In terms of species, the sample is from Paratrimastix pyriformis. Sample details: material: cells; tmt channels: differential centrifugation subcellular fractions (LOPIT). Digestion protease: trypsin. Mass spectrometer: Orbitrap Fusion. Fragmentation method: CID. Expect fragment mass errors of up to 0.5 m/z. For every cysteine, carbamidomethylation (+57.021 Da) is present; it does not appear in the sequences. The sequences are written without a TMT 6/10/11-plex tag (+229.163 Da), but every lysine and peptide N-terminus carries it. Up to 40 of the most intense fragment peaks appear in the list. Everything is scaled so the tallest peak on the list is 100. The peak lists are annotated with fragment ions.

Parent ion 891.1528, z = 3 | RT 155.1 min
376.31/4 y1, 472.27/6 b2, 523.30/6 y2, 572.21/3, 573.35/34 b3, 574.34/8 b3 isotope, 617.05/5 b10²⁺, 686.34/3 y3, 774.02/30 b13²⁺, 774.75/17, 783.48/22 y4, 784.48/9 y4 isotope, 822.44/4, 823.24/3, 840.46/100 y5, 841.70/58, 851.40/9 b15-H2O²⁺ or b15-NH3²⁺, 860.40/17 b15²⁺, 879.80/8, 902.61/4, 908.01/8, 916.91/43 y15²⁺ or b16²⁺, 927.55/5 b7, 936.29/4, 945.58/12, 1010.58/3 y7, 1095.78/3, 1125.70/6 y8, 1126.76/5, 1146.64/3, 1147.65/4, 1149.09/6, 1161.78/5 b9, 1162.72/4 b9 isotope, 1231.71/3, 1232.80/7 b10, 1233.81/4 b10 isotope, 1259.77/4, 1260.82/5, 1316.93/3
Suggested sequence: ELTPGISSFASNLDGIGPYFK
Match confidence: 0.99
Other possibilities: none found
Modifications: only the fixed ones | Matched intensity: 68% | Bonds covered: 13 of 20 | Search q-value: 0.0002 | Organism: Paratrimastix pyriformis | Observed mass: 2670.437 Da | Order not shown by the fragments: E1-L2, P4-S7, S8-F9, S11-L13